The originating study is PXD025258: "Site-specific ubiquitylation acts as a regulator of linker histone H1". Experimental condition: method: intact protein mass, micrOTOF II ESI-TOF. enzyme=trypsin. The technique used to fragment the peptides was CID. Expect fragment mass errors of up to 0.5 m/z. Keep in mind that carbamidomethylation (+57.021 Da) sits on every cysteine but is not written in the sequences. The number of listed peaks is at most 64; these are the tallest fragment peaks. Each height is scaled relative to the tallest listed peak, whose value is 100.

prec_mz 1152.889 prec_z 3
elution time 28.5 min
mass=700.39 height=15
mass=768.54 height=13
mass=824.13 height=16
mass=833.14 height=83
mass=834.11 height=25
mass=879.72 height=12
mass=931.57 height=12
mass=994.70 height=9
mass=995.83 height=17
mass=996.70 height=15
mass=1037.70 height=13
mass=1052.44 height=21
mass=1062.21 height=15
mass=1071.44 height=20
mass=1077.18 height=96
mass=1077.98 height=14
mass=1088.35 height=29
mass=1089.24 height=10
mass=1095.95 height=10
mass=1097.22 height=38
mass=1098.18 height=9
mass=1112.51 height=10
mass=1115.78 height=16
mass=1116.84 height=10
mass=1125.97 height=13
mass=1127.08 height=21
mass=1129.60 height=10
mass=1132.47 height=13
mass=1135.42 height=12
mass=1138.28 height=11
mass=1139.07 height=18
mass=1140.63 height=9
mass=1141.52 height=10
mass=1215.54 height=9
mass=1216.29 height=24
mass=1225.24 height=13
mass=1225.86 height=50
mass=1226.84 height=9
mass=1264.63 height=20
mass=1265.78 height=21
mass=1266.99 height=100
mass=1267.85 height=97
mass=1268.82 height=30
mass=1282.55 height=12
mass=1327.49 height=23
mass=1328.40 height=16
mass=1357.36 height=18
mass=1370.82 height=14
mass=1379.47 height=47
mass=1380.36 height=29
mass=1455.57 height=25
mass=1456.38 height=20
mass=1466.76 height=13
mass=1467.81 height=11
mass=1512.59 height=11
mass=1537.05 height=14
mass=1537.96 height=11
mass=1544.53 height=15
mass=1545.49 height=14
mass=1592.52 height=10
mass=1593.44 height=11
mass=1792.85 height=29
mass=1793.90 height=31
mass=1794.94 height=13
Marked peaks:
ion	m/z
y9	931.57
y12	1264.63
y15^2	833.14
y18^2	995.83
y19^2	1052.44
y27^2	1537.05
y28^3	1077.18
b5	700.39
b10	1282.55
b12	1466.76
b15	1792.85
b18^2	1097.22
b9-H2O	1135.42
y13 or y25^2	1379.47
b12+i	1467.81
b15+i	1793.90
Matches:
* LDRWEPELNEAIPNDERDTTMPAAMATTLR 0.90
Share of listed intensity explained: 33%
Cleavages seen: 9 of 29
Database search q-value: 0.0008
Residues whose order the peaks leave open: L1-D2, W4-E5, P6-E10, P13-D15, E16-D18, T19-M21, P22-R30